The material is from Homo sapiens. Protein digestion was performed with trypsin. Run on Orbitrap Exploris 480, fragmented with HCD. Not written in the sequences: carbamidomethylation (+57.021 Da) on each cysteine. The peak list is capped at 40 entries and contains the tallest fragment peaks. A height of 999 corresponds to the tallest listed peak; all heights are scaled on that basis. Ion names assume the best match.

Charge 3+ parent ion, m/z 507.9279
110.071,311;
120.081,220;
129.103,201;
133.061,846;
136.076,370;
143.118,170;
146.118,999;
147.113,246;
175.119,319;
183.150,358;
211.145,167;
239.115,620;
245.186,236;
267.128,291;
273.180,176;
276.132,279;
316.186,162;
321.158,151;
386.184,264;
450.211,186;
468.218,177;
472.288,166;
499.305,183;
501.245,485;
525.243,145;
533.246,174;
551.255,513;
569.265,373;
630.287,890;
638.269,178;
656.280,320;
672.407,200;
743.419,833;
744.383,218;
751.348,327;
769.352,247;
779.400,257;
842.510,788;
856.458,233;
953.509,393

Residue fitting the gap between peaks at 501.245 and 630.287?
The gap amounts to 129.042; the matching residue is glutamate (E) at residue mass 129.043.

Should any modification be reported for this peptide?
No, none.

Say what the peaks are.
ion	m/z
y1	175.119
y3	501.245
y4	630.287
y6	856.458
y7	953.509
b2	239.115
b4	468.218
b5	569.265
b7	779.400
y2-NH3	321.158
b4-H2O	450.211
b5-H2O	551.255
b5-H2O(2+)	276.132
internal PL-CO	183.150
internal PL	211.145
H immonium	110.071
Y immonium	136.076

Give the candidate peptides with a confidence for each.
HTQTTPLIEYYR - 99%

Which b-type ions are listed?
b2, b4, b5 and b7.

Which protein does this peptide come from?
Adenylate kinase 2, mitochondrial (AK2, P54819), residues 191 to 202.

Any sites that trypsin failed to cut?
Missed cleavages: none.